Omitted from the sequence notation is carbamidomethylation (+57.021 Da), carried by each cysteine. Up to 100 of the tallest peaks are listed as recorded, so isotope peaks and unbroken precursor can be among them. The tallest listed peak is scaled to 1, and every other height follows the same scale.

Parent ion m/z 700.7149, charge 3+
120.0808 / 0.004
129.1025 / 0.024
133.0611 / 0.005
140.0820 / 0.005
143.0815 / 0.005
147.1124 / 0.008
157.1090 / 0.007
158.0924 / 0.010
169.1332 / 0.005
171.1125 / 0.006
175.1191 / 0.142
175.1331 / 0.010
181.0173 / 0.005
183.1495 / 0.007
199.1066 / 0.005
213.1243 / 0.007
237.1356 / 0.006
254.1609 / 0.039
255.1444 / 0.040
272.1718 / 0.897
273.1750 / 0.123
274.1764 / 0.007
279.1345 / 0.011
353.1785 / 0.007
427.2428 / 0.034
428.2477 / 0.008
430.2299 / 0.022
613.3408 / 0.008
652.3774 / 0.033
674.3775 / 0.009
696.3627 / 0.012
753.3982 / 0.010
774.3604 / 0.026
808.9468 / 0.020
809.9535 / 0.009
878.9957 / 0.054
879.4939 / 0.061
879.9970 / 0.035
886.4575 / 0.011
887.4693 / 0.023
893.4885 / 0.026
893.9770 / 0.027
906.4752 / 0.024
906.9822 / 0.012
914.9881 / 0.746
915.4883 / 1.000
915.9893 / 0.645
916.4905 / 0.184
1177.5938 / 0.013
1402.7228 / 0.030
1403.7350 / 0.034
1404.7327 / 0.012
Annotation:
175.1191 → y1 +R
272.1718 → y2 +P
674.3775 → y12^2
143.0815 → b2 +AA
427.2428 → b4 +QR
753.3982 → b8
1177.5938 → b12
808.9468 → b16^2
914.9881 → b18^2 +PD
157.1090 → y1-H2O
158.0924 → y1-NH3
254.1609 → y2-H2O
255.1444 → y2-NH3
906.4752 → b18-NH3^2
171.1125 → int AV
199.1066 → int PT
353.1785 → int GPPT
273.1750 → y2 M+1
274.1764 → y2 M+2
428.2477 → b4 M+1
906.9822 → b18-NH3^2 M+1
915.4883 → b18^2 M+1
915.9893 → b18^2 M+2
916.4905 → b18^2 M+3
Leading candidate: AAQRPTAGPPTELAVRPDPR
Conf.: probable, 90%
Chemical formula: C90H150N30O28
Measured neutral mass: 2099.123 Da

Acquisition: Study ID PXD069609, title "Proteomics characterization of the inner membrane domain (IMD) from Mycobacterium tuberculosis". The sample comes from Mycobacterium tuberculosis TBR27. Sample details: material: inner membrane domain fraction; medium: Middlebrook 7H9 with OADC. Cleavage enzyme: trypsin. Mass spectrometer used: Q Exactive.